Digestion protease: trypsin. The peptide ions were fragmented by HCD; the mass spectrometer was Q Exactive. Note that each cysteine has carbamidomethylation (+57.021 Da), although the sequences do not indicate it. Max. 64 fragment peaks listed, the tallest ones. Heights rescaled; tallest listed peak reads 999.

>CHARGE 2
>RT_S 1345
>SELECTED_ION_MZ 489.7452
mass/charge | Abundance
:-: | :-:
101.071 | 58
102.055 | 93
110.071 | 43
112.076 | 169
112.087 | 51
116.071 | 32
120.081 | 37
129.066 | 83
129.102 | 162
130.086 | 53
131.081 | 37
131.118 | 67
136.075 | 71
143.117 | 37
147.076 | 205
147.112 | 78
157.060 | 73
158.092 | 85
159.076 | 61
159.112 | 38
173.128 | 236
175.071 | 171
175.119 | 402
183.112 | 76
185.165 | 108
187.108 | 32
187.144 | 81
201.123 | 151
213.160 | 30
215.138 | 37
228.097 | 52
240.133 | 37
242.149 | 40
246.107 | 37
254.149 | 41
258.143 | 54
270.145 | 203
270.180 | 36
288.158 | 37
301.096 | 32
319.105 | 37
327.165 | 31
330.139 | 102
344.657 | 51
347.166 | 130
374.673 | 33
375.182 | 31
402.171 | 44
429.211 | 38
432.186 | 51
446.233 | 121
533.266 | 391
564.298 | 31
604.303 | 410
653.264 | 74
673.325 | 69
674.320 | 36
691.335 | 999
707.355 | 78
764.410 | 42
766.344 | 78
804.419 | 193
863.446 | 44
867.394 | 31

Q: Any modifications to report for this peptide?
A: No reportable modification.

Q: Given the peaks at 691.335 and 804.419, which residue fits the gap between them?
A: A gap of 113.084 fits leucine or isoleucine (L/I), residue mass 113.084.

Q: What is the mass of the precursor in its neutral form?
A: Subtract 1.00728 from the m/z and multiply the result by 2: 977.476 Da.

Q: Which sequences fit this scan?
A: SSLSASVGDR [confident]

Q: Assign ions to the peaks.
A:
  175.119 y1
  347.166 y3
  604.303 y6
  691.335 y7
  804.419 y8
  175.071 b2
  288.158 b3
  158.092 y1-NH3
  330.139 y3-NH3
  429.211 y4-NH3
  673.325 y7-H2O
  157.060 b2-H2O
  270.145 b3-H2O
  147.076 a2
  131.081 SA-CO internal
  159.076 SA internal
  159.112 SV-CO internal
  173.128 SL-CO internal
  183.112 SL-H2O internal
  187.108 SV internal
  201.123 SL internal
  228.097 SAS-H2O internal
  240.133 ASV-H2O internal
  246.107 SAS internal
  258.143 ASV internal
  112.087 imm. R-NH3